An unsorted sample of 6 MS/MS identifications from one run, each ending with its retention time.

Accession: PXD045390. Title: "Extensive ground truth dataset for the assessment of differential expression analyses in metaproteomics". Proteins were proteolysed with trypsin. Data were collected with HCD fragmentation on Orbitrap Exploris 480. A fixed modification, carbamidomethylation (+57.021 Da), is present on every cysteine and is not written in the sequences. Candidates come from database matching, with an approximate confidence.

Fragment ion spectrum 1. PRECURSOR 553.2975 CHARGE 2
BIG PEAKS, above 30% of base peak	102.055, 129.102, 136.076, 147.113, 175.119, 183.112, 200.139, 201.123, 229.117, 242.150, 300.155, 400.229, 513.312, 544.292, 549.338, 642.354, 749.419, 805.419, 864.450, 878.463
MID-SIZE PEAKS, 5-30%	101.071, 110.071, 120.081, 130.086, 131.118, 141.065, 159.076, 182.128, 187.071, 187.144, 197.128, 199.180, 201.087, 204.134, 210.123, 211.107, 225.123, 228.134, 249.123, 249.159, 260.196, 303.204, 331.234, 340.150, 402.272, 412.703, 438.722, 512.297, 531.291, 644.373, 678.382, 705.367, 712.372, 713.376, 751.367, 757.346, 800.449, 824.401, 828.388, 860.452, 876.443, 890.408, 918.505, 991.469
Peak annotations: 147.113 -> y1, 260.196 -> y2, 331.234 -> y3, 402.272 -> y4, 549.338 -> y5, 678.382 -> y6, 749.419 -> y7, 878.463 -> y8, 228.134 -> b2, 129.102 -> y1-18, 130.086 -> y1-17, 860.452 -> y8-18, 210.123 -> b2-18, 211.107 -> b2-17, 340.150 -> b3-17, 757.346 -> b7-18, 828.388 -> b8-18, 101.071 -> a1, 200.139 -> a2, 544.292 -> precursor-18^2, 102.055 -> Imm-E, 120.081 -> Imm-F
Leading candidate: QVEAEFAALK, probability 99%
Further peaks fit a co-eluting peptide: ADLYELPQR, charge 2, m/z 552.79; its peaks: 175.119 -> y1, 187.071 -> b2, 300.155 -> b3, 400.229 -> y3, 513.312 -> y4, 642.354 -> y5, 805.419 -> y6, 918.505 -> y7
Retention time: 71.0 min

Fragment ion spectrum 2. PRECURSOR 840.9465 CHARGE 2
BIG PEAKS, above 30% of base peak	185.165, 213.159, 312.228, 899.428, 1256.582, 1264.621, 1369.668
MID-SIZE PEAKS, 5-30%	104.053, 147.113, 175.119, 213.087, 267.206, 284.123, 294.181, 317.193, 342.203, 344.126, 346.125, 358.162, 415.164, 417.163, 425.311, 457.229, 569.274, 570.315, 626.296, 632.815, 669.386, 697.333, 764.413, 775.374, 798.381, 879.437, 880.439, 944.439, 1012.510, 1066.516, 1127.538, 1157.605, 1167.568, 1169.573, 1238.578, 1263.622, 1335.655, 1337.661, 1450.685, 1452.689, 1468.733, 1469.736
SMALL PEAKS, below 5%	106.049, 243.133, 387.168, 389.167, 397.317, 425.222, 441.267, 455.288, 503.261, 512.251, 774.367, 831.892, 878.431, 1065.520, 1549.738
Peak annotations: 147.113 -> y1, 294.181 -> y2, 425.222 -> y3, 512.251 -> y4, 569.274 -> y5, 626.296 -> y6, 697.333 -> y7, 798.381 -> y8, 899.428 -> y9, 1012.510 -> y10, 1127.538 -> y11, 1256.582 -> y12, 1369.668 -> y13, 1468.733 -> y14, 213.159 -> b2, 312.228 -> b3, 425.311 -> b4, 669.386 -> b6, 1238.578 -> y12-18, 185.165 -> a2, 397.317 -> a4, 243.133 -> int IE, 342.203 -> int VIE, 358.162 -> int IED, 455.288 -> int LVIE, 457.229 -> int VIED, 104.053 -> Imm-M, 1469.736 -> y14+i
Leading candidate: VLVIEDLTTAGGSMFK, probability 99%
Retention time: 118.2 min

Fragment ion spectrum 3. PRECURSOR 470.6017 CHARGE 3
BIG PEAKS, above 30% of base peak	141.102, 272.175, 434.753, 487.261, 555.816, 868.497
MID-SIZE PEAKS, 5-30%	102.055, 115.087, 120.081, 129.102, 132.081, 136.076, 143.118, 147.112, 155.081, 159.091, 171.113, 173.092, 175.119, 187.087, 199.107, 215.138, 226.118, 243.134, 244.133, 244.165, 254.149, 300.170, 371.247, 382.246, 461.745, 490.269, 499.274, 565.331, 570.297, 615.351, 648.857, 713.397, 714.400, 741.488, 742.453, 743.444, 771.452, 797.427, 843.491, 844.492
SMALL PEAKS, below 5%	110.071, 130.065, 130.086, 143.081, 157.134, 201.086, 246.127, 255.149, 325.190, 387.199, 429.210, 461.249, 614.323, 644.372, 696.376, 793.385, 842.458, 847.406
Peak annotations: 175.119 -> y1, 487.261 -> y5, 244.133 -> y5^2, 615.351 -> y6, 771.452 -> y8, 868.497 -> y9, 434.753 -> y9^2, 499.274 -> y10^2, 555.816 -> y11^2, 648.857 -> y12^2, 300.170 -> b2, 696.376 -> b6, 490.269 -> y10-18^2, 272.175 -> a2, 155.081 -> int PG, 215.138 -> int LE-28, 243.134 -> int LE, 254.149 -> int PGV, 382.246 -> int PGVK, 429.210 -> int WLE, 102.055 -> Imm-E, 159.091 -> Imm-W
Leading candidate: LWLEPGVKPSAGR, probability 99%
Retention time: 68.5 min

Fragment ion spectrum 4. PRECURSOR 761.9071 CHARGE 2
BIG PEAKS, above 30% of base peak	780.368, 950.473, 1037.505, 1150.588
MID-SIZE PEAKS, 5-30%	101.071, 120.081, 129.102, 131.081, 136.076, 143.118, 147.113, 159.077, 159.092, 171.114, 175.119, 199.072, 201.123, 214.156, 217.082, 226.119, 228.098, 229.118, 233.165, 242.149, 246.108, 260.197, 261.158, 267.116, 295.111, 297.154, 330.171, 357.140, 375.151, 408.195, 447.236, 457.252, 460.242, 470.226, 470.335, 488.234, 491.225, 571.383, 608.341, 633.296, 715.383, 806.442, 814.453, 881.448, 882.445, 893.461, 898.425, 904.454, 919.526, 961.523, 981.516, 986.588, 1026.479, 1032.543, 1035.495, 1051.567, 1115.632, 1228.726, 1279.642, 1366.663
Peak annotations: 147.113 -> y1, 260.197 -> y2, 470.335 -> y4, 571.383 -> y5, 986.588 -> y9, 1115.632 -> y10, 1228.726 -> y11, 295.111 -> b2, 408.195 -> b3, 129.102 -> y1-18, 267.116 -> a2, 120.081 -> Imm-F
Leading candidate: M(+15.99)FLESNTLTPILK, probability 90%
Further peaks fit a co-eluting peptide: SASEISGIFGEWNK, charge 2, m/z 762.87; its peaks: 159.077 -> b2, 246.108 -> b3, 261.158 -> y2, 375.151 -> b4, 447.236 -> y3, 488.234 -> b5, 633.296 -> y5, 780.368 -> y6, 950.473 -> y8, 1037.505 -> y9, 1150.588 -> y10, 1279.642 -> y11, 1366.663 -> y12
Retention time: 104.5 min

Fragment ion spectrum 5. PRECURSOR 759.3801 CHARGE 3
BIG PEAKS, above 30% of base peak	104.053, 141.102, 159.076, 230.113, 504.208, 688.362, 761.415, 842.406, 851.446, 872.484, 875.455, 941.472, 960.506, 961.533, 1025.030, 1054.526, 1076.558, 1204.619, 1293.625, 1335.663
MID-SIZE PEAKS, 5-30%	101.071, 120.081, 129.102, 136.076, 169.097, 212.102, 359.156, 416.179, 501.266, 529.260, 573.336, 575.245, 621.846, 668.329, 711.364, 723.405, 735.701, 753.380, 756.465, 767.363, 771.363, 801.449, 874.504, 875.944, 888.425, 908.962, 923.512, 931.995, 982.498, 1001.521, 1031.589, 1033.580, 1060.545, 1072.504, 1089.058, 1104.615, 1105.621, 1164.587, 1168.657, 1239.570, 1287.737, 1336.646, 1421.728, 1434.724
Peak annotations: 761.415 -> y6, 874.504 -> y7, 961.533 -> y8, 1076.558 -> y9, 1204.619 -> y10, 1335.663 -> y11, 668.329 -> y11^2, 1434.724 -> y12, 753.380 -> y13^2, 851.446 -> y15^2, 908.962 -> y16^2, 982.498 -> y17^2, 1054.526 -> y19^2, 735.701 -> y20^3, 169.097 -> b2, 575.245 -> b6, 771.363 -> b8, 842.406 -> b9, 941.472 -> b10, 1072.504 -> b11, 129.102 -> y1-18, 141.102 -> a2, 504.208 -> int PGSFD, 101.071 -> Imm-Q, 104.053 -> Imm-M, 120.081 -> Imm-F
Leading candidate: APGSFDPVAVMQDSLSEELRK, probability 99%
Further peaks fit a co-eluting peptide: TGAEGIGSALKEYEALDDIIGR, charge 3, m/z 760.06; its peaks: 159.076 -> b2, 230.113 -> b3, 359.156 -> b4, 416.179 -> b5, 529.260 -> b6, 573.336 -> y5, 688.362 -> y6, 801.449 -> y7, 872.484 -> y8, 1001.521 -> y9, 1164.587 -> y10, 1293.625 -> y11, 1421.728 -> y12
Retention time: 117.1 min

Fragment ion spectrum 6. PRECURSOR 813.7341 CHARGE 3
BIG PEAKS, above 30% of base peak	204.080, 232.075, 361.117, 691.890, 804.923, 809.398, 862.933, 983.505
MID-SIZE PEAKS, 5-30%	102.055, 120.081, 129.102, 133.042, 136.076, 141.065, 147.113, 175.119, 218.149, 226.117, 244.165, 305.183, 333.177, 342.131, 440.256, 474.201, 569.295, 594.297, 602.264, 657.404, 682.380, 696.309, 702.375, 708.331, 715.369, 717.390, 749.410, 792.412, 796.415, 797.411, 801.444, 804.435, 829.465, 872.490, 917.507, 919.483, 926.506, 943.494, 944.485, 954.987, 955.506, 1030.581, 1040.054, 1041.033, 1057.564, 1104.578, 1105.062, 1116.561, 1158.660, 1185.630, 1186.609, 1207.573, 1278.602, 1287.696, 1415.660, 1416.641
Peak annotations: 147.113 -> y1, 218.149 -> y2, 305.183 -> y3, 594.297 -> y6, 1207.573 -> y12, 1278.602 -> y13, 1415.660 -> y14, 708.331 -> y14^2, 862.933 -> y17^2, 919.483 -> y18^2, 954.987 -> y19^2, 983.505 -> y20^2, 1040.054 -> y21^2, 1104.578 -> y22^2, 232.075 -> b2, 361.117 -> b3, 474.201 -> b4, 602.264 -> b6, 129.102 -> y1-18, 133.042 -> a1, 204.080 -> a2, 102.055 -> Imm-E
Leading candidate: CAELGALPLVHAENGDVVASMSAK, probability 99%
Further peaks fit a co-eluting peptide: AHNEMLLPDEATDEAVANAIDAK, charge 3, m/z 813.39; its peaks: 333.177 -> y3, 696.309 -> b6, 702.375 -> y7, 801.444 -> y8, 809.398 -> b7, 872.490 -> y9, 1116.561 -> y11
Retention time: 99.8 min